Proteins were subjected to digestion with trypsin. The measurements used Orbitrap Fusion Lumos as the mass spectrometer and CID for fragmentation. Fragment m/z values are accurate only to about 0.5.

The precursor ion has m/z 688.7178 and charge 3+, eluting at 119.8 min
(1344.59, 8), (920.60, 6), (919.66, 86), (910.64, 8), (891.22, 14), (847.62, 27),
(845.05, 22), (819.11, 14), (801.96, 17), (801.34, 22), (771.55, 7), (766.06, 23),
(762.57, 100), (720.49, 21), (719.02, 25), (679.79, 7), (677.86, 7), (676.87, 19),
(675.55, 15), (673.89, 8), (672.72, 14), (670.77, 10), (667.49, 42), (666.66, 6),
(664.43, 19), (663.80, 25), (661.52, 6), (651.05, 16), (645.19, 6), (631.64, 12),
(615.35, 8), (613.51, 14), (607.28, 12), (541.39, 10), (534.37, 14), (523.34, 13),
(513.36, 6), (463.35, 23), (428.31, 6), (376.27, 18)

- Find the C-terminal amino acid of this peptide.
  Lysine [K].

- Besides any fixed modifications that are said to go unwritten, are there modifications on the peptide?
  Modified: yes (oxidation on M15 and a TMT 6/10/11-plex tag on K18).

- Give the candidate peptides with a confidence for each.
  ILGSGISSSSVLHGM(+15.99)VFK(+229.16) 99%

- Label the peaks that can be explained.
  {"376.27": "y1", "523.34": "y2", "631.64": "y9++", "675.55": "y10++", "719.02": "y11++", "762.57": "y12++", "819.11": "y13++", "847.62": "y14++", "891.22": "y15++", "919.66": "y16++", "613.51": "y16+++", "651.05": "y17+++", "428.31": "b5", "541.39": "b6", "771.55": "b16++", "845.05": "b17++", "910.64": "y16-H2O++", "513.36": "a6"}

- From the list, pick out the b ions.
  b5, b6, b16 and b17.

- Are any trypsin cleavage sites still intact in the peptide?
  No missed sites.

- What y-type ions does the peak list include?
  y1, y2, y9, y10, y11, y12, y13, y14, y15, y16 and y17.